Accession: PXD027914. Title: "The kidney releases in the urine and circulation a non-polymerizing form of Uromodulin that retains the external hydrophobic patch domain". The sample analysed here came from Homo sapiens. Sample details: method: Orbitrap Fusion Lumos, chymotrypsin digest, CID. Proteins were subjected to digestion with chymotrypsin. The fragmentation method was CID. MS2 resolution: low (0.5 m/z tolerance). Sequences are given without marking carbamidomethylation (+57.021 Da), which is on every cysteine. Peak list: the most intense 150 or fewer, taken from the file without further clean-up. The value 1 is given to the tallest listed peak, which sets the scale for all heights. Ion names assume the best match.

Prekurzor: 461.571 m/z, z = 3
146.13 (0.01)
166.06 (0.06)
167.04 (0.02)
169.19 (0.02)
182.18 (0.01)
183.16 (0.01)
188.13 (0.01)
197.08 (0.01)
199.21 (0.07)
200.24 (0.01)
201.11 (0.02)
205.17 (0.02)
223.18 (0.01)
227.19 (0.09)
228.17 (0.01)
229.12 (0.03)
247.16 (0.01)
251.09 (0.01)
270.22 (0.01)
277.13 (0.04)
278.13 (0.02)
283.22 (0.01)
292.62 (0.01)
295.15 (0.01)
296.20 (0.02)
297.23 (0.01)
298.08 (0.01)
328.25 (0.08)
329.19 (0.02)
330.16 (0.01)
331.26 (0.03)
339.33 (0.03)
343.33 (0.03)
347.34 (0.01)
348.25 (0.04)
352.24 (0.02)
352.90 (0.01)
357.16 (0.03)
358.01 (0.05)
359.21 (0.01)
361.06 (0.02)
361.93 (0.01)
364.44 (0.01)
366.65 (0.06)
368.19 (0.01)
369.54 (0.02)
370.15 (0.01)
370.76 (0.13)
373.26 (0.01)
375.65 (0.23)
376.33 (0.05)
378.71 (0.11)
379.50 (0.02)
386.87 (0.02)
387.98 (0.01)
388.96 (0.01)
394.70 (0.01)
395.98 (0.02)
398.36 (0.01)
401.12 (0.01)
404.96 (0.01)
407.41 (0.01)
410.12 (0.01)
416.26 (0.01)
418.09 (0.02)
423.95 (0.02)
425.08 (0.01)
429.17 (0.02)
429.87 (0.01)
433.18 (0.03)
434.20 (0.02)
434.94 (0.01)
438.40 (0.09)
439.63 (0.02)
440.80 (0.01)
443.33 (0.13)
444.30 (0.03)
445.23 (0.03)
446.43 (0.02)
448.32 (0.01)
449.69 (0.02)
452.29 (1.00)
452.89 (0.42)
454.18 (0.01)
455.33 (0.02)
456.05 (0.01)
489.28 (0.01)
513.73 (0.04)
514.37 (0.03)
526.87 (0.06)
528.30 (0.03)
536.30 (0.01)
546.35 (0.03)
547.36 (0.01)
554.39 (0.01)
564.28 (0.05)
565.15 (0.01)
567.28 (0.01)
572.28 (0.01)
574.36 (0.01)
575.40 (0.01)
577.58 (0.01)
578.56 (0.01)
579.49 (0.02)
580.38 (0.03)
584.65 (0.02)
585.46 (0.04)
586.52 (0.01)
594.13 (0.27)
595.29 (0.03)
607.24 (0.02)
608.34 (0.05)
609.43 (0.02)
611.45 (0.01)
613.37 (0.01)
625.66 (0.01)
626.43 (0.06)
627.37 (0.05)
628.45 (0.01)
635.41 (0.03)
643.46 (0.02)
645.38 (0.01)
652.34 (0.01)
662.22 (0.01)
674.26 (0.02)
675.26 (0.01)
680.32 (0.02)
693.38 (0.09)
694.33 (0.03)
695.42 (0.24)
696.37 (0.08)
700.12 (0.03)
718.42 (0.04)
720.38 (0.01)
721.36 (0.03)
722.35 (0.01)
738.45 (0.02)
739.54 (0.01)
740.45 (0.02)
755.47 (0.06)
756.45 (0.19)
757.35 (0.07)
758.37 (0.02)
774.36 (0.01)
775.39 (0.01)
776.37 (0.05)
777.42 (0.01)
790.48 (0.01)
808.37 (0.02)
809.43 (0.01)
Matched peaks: 594.13: y10²⁺, 357.16: b3, 331.26: y3, 680.32: b6, 352.24: y6²⁺
Proposed peptides:
#1 PVCPPEEKDAKL 90%
Elemental formula: C60H99N15O20S | Explained intensity: 6% | Bond coverage: 4 of 11 | Measured neutral mass: 1381.691 Da